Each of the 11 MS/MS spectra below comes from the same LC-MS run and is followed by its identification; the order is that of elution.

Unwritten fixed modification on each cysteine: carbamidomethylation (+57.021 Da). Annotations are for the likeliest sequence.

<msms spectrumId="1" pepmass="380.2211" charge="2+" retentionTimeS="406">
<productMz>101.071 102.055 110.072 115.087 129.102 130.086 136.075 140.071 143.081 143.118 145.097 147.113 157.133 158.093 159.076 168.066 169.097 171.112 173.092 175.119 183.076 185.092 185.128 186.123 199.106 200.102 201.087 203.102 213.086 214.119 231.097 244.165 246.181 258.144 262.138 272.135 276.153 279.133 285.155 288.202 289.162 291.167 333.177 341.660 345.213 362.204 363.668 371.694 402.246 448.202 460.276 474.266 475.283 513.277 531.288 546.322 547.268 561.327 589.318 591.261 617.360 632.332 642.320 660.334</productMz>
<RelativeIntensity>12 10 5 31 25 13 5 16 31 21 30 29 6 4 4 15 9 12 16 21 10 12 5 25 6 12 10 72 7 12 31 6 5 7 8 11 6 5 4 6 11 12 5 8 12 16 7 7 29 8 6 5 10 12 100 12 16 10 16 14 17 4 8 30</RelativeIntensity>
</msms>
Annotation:
y1: 147.113
y3: 291.167
y4: 362.204
y5: 475.283
y6: 546.322
y7: 617.360
b2: 143.081
b3: 214.119
b4: 285.155
y1-H2O: 129.102
y1-NH3: 130.086
y4-NH3²⁺: 173.092
a2: 115.087
a3: 186.123
Proposed sequence: AAAAIASGK
Probability: 0.99
Alternative assignments: n/a

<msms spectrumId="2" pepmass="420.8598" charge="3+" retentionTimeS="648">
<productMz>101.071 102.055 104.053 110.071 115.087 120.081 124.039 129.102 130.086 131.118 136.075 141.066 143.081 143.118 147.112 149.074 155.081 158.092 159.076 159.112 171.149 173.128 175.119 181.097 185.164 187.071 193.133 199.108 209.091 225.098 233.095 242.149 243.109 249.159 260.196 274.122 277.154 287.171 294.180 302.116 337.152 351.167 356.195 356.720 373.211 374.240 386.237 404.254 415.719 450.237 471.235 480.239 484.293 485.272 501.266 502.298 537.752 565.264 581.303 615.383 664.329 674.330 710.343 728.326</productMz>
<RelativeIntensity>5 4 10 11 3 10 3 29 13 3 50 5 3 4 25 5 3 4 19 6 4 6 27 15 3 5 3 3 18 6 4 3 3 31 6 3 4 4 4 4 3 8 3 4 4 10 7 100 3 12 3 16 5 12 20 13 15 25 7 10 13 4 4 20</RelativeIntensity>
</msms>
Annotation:
y1: 175.119
y5: 674.330
y6²⁺: 415.719
y7²⁺: 480.239
y8²⁺: 537.752
b2: 187.071
y1-NH3: 158.092
y7-H2O²⁺: 471.235
a2: 159.076
immonium E: 102.055
Proposed sequence: DADERPELCR
Probability: 0.90
Alternative assignments: n/a

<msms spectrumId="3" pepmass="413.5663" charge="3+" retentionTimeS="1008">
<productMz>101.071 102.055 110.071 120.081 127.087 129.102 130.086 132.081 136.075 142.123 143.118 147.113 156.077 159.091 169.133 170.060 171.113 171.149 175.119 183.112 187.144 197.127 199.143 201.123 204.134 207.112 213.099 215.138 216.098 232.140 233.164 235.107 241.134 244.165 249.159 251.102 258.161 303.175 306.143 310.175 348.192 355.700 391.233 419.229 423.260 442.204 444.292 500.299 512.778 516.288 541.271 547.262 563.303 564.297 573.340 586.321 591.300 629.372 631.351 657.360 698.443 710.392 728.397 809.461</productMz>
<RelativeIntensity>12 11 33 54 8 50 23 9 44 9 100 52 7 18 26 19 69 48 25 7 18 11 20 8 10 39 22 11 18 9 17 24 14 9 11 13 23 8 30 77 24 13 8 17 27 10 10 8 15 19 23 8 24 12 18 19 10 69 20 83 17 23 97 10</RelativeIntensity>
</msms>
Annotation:
y1: 175.119
y2: 232.140
y4: 444.292
y5: 573.340
y6: 710.392
y6²⁺: 355.700
y7: 809.461
y9²⁺: 512.778
y10²⁺: 563.303
b2: 215.138
b2-H2O: 197.127
a2: 187.144
immonium Q: 101.071
immonium E: 102.055
immonium H: 110.071
Proposed sequence: LTSQVHEIVGR
Probability: 0.90
Alternative assignments: n/a
Probably co-isolated: VAAYIYK [z=2] - y1 147.113, b2 171.113, y2 310.175, y3 423.260, y4 586.321, y5 657.360, y6 728.397

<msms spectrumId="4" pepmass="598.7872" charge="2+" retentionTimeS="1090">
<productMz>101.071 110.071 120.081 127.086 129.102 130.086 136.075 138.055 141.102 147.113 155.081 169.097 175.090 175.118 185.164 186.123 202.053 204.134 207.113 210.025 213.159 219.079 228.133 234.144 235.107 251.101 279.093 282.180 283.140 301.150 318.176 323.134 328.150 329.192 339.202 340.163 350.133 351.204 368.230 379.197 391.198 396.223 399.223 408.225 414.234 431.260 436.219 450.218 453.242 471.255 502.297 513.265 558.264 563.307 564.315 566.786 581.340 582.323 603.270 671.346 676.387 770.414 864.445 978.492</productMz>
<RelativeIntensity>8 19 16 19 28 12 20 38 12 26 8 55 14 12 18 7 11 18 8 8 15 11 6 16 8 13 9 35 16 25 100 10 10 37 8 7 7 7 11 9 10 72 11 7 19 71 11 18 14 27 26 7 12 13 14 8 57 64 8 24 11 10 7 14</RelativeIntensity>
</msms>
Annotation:
y1: 147.113
y2: 234.144
y4: 450.218
y5: 563.307
y6: 676.387
y8: 864.445
y9: 978.492
b2: 219.079
y1-H2O: 129.102
y1-NH3: 130.086
b2-CH4SO: 155.081
precursor-CH4SO²⁺: 566.786
Proposed sequence: AM(ox)NGMLLSESK
Probability: 0.90
Alternative assignments: n/a

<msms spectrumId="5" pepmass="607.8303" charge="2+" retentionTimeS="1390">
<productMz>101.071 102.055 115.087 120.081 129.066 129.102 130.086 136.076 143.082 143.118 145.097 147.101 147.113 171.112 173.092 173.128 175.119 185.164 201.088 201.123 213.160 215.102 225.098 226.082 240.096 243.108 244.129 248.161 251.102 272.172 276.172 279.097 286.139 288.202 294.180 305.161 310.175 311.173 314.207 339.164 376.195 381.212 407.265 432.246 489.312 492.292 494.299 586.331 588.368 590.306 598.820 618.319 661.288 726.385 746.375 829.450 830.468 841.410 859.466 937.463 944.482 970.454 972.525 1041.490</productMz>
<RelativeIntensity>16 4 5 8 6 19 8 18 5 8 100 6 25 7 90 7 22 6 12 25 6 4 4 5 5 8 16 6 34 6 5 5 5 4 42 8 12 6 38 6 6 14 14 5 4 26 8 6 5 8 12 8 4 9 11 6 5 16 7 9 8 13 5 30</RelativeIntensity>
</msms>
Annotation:
y1: 175.119
y2: 288.202
y5: 618.319
y6: 746.375
y7: 859.466
b2: 243.108
b2-H2O: 225.098
b2-NH3: 226.082
b3-NH3: 339.164
a1: 101.071
precursor-H2O²⁺: 598.820
immonium E: 102.055
Proposed sequence: QNLLQNSEIR
Probability: 0.90
Alternative assignments: n/a
Probably co-isolated: TAAEDTMLAYK [z=2] - y1 147.113, b2 173.092, b3 244.129, y2 310.175, y3 381.212, y4 494.299, y6 726.385, y7 841.410, y8 970.454, y9 1041.490

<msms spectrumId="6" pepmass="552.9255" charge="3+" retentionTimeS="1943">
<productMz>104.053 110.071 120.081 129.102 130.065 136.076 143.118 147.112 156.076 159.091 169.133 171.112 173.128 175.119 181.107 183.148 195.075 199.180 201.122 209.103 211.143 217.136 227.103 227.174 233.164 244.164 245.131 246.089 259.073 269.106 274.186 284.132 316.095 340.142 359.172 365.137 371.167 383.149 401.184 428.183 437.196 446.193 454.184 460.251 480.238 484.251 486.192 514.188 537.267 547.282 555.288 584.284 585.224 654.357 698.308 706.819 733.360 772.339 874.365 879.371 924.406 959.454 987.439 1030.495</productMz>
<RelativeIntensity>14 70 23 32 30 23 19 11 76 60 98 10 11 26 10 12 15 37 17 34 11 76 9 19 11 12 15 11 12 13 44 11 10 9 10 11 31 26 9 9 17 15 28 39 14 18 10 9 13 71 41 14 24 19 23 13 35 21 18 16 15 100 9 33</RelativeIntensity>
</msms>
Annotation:
y1: 175.119
y2: 274.186
y4: 460.251
y5: 547.282
y6: 733.360
y8: 959.454
y9: 1030.495
y10²⁺: 584.284
y12²⁺: 706.819
y13²⁺: 772.339
b2: 245.131
b3: 359.172
b6: 698.308
b8: 924.406
a2: 217.136
HA-CO internal: 181.107
HA internal: 209.103
PE internal: 227.103
MN internal: 246.089
MH internal: 269.106
MHA internal: 340.142
NMH internal: 383.149
MHAP internal: 437.196
NMHA internal: 454.184
MNMH internal: 514.188
immonium M: 104.053
immonium H: 110.071
immonium W: 159.091
Proposed sequence: IMNMHAPEWSGEVR
Probability: 0.99
Alternative assignments: n/a

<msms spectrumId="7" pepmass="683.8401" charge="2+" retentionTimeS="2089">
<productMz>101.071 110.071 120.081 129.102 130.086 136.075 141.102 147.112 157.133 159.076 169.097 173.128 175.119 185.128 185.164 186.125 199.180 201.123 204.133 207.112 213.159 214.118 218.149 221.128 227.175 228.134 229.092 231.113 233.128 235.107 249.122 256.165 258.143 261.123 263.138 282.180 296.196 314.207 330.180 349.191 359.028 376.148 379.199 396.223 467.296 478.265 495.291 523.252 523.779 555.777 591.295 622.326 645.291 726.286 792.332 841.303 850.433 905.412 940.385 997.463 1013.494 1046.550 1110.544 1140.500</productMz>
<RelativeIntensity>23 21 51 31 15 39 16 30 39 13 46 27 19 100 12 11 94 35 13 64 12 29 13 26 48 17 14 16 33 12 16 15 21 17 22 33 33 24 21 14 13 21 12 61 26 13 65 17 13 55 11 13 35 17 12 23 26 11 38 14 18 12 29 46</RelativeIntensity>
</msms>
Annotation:
y1: 147.112
y2: 204.133
y6: 726.286
y8: 940.385
y10: 1140.500
b2: 227.175
b3: 314.207
y1-H2O: 129.102
y1-NH3: 130.086
y2-H2O: 186.125
b3-H2O: 296.196
a2: 199.180
immonium Y: 136.075
Proposed sequence: ILSIVDYDEDGK
Probability: 0.99
Alternative assignments: n/a

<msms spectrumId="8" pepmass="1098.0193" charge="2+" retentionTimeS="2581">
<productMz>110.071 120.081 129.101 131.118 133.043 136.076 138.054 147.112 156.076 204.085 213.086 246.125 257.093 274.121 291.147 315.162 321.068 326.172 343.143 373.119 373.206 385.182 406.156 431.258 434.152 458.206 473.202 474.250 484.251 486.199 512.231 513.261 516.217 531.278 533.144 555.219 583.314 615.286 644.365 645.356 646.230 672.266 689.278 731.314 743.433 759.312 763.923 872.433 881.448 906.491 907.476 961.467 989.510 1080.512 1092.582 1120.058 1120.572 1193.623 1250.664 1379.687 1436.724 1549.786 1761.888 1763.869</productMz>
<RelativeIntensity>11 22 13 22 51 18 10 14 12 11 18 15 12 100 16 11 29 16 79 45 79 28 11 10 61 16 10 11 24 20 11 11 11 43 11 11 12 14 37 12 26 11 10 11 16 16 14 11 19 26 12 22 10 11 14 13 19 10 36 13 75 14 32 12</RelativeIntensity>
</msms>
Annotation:
y1: 147.112
y3: 373.206
y4: 474.250
y5: 531.278
y6: 644.365
y7: 743.433
y8: 906.491
y10: 1092.582
y11: 1193.623
y12: 1250.664
y13: 1379.687
y14: 1436.724
y15: 1549.786
y17: 1761.888
y17²⁺: 881.448
y18²⁺: 961.467
b2: 274.121
b3: 434.152
b5: 646.230
b6: 759.312
y1-H2O: 129.101
y5-H2O: 513.261
y17-H2O²⁺: 872.433
a2: 246.125
a3: 406.156
PD internal: 213.086
CC internal: 321.068
PDI internal: 326.172
CPD internal: 373.119
CPDI internal: 486.199
PDIGE internal: 512.231
CCPD internal: 533.144
immonium C(cam): 133.043
immonium Y: 136.076
Proposed sequence: ICCPDIGEGTSVYVLGTPEK
Probability: 0.99
Alternative assignments: n/a

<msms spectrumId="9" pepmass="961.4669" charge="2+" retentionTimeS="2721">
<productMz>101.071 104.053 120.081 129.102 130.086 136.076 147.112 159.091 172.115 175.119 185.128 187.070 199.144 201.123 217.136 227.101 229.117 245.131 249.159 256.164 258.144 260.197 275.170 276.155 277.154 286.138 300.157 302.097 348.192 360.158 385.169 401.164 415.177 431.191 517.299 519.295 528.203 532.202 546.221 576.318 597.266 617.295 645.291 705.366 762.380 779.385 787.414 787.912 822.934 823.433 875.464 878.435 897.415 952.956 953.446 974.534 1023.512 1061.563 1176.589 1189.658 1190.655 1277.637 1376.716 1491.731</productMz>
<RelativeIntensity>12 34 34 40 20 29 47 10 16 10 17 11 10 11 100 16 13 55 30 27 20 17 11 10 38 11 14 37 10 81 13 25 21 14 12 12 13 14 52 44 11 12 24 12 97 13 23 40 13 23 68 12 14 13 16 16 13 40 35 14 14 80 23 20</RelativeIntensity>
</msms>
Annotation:
y1: 147.112
y2: 260.197
y4: 519.295
y5: 576.318
y7: 762.380
y8: 875.464
y9: 974.534
y10: 1061.563
y11: 1176.589
y12: 1277.637
y13: 1376.716
y14: 1491.731
b2: 245.131
b3: 360.158
b4: 431.191
b5: 546.221
b6: 645.291
y1-H2O: 129.102
y1-NH3: 130.086
a2: 217.136
a6: 617.295
precursor-NH3²⁺: 952.956
DA internal: 187.070
VT internal: 201.123
LD internal: 229.117
ADV internal: 286.138
LDA internal: 300.157
DAD internal: 302.097
DADV internal: 401.164
immonium M: 104.053
Proposed sequence: MLDADVTDSVIGEGCVIK
Probability: 0.99
Alternative assignments: n/a

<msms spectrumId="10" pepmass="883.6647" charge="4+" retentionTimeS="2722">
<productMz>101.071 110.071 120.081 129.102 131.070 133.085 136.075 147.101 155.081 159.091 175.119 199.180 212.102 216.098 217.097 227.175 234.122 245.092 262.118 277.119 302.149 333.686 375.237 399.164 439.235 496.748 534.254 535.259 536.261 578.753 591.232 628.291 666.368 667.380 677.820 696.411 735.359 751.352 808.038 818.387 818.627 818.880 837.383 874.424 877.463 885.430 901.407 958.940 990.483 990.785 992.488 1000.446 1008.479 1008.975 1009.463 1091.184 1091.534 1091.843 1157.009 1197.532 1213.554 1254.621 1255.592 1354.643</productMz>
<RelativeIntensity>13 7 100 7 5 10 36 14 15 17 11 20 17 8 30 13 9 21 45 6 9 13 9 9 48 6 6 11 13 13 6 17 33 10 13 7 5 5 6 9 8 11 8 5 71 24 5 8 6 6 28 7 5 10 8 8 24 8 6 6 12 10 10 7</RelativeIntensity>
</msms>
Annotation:
y1: 175.119
y3: 375.237
y6: 666.368
y6²⁺: 333.686
y8: 877.463
y8²⁺: 439.235
y9: 992.488
y9²⁺: 496.748
y11: 1254.621
y13²⁺: 735.359
y17²⁺: 958.940
y18²⁺: 1008.479
y22³⁺: 818.387
b2: 262.118
b2-NH3: 245.092
b4-NH3: 399.164
a2: 234.122
PG internal: 155.081
NP internal: 212.102
QS internal: 216.098
PGF internal: 302.149
immonium Q: 101.071
immonium H: 110.071
immonium F: 120.081
immonium Y: 136.075
y18²⁺ M+1: 1008.975
Proposed sequence: FNPGFSSDLNSHNVVFGDQSQYVDPNPGHSIR
Probability: 0.90
Alternative assignments: n/a

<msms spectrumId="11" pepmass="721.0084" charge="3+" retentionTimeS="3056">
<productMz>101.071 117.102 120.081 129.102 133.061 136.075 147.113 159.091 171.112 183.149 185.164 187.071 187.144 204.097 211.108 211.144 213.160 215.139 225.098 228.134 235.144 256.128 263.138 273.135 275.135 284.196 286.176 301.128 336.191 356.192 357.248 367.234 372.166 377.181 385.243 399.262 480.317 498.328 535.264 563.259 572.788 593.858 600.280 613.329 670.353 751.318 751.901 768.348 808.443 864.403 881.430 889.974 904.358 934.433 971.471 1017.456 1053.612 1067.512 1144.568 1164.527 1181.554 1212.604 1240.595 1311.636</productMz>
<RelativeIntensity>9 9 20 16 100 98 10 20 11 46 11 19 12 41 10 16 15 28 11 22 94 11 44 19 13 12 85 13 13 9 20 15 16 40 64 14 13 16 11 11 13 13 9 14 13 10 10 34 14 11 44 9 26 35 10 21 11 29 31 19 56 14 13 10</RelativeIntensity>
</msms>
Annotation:
y1: 147.113
y8: 934.433
y10: 1144.568
y10²⁺: 572.788
b2: 225.098
b3: 372.166
b5: 600.280
b8: 904.358
y1-H2O: 129.102
immonium F: 120.081
immonium Y: 136.075
Proposed sequence: SHFVESCGLPISTYFSAMK
Probability: 0.90
Alternative assignments: n/a

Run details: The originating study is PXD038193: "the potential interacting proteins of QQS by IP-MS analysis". The origin of the sample is Arabidopsis thaliana. The sample: material: anthers; time: flower stage 12-15; genotype: wild type; extract: anti-FLAG immunoprecipitation. Proteins were proteolysed with trypsin. The instrument was LTQ, and the fragmentation method was HCD.